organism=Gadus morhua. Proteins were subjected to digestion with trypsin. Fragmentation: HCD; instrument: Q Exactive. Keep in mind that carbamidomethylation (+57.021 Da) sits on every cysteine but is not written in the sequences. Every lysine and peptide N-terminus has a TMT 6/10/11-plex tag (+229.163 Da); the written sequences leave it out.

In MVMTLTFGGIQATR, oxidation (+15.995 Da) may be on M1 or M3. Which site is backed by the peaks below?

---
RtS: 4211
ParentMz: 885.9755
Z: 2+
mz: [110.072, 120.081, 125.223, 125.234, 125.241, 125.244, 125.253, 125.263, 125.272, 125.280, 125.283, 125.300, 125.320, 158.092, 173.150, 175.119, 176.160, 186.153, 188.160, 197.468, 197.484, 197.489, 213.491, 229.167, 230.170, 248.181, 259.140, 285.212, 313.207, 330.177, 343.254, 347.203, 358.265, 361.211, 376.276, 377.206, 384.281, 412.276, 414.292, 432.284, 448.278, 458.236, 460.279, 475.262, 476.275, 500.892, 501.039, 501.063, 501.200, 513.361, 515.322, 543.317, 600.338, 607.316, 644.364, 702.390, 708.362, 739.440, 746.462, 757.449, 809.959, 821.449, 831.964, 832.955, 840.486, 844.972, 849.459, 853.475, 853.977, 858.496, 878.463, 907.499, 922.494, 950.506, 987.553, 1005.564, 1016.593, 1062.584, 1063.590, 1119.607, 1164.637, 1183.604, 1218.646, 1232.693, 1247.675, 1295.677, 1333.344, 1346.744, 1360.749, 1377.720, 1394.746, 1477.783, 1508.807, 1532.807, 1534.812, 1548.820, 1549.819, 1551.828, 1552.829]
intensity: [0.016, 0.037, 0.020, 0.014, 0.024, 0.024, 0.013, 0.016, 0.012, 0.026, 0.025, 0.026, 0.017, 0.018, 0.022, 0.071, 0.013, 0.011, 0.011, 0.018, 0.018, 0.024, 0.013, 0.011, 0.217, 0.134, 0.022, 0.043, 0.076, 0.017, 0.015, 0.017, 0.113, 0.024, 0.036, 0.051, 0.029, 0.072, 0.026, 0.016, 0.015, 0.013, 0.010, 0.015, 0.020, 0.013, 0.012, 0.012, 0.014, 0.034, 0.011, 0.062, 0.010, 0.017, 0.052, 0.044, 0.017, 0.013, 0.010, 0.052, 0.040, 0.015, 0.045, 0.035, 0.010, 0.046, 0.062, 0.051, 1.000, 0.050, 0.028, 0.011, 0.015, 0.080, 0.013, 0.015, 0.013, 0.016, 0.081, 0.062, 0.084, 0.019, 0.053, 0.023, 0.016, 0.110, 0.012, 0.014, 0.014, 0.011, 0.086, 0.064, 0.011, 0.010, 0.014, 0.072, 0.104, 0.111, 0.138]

Checked against b1 at 377.206, y12 at 1295.677 and y13 at 1394.746: M1 fits, no fit for M3. The answer is M1, corresponding to M(+15.99)VMTLTFGGIQATR.

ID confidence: high, 99%
Peak annotations:
120.081: immonium F
158.092: y1-NH3
175.119: y1
230.170: intact tag
259.140: y2-NH3
330.177: y3-NH3
347.203: y3
377.206: b1
412.276: b2-CH4SO
448.278: a2
458.236: y4-NH3
475.262: y4
476.275: b2
543.317: b3-CH4SO
607.316: b3
644.364: b4-CH4SO
702.390: y7
708.362: b4
757.449: b5-CH4SO
821.449: b5
849.459: y8
853.977: precursor-CH4SO++
858.496: b6-CH4SO
922.494: b6
950.506: y9
1005.564: b7-CH4SO
1062.584: b8-CH4SO
1063.590: y10
1119.607: b9-CH4SO
1164.637: y11
1183.604: b9
1232.693: b10-CH4SO
1295.677: y12
1360.749: b11-CH4SO
1377.720: y13-NH3
1394.746: y13
1477.783: b12-H2O